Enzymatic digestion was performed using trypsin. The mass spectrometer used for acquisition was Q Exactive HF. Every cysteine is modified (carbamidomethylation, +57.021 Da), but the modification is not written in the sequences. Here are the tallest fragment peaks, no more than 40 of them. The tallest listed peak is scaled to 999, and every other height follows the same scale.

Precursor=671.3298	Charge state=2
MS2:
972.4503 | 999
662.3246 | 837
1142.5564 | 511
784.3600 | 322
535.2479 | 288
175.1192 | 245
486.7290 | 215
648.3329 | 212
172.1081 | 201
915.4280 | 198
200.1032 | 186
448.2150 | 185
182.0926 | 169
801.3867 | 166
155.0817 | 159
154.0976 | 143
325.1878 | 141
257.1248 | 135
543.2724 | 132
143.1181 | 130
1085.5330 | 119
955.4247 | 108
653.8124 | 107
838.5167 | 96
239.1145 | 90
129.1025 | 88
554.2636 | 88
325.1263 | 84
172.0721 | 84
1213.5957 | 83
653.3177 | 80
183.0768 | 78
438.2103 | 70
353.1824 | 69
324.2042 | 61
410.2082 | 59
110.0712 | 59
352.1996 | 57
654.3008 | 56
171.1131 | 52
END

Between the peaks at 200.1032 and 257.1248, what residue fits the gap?
Gap of 57.0216 observed, consistent with residue mass 57.0215 for glycine (G).

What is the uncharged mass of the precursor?
1340.645 Da = 2 × (m/z − 1.00728).

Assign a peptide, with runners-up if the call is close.
QAGLGNH[Oxidation]LSGSER, high

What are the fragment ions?
immonium H at 110.0712; internal GL-CO at 143.1181; internal GL at 171.1131; internal GN at 172.0721; a2 at 172.1081; y1 at 175.1192; b2-H2O at 182.0926; b2-NH3 at 183.0768; b2 at 200.1032; b3-H2O at 239.1145; b3 at 257.1248; internal GNH[Oxidation] at 325.1263; b4-H2O at 352.1996; b4-NH3 at 353.1824; b5-NH3 at 410.2082; internal LGNH[Oxidation] at 438.2103; y4 at 448.2150; y9²⁺ at 486.7290; y5 at 535.2479; y10²⁺ at 543.2724; y6 at 648.3329; parent-H2O²⁺ at 662.3246; y7-NH3 at 784.3600; y7 at 801.3867; y8 at 915.4280; y9-NH3 at 955.4247; y9 at 972.4503; y10 at 1085.5330; y11 at 1142.5564; y12 at 1213.5957

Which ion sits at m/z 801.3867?
Identity of m/z 801.3867: y7 - the last 7 residues (HLSGSER), charge 1+.

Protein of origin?
Transforming growth factor-beta-induced protein ig-h3 (TGFBI, Q15582), residues 397 to 409.

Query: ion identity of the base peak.
m/z 972.4503 = y9; the last 9 residues (GNHLSGSER), charge 1+.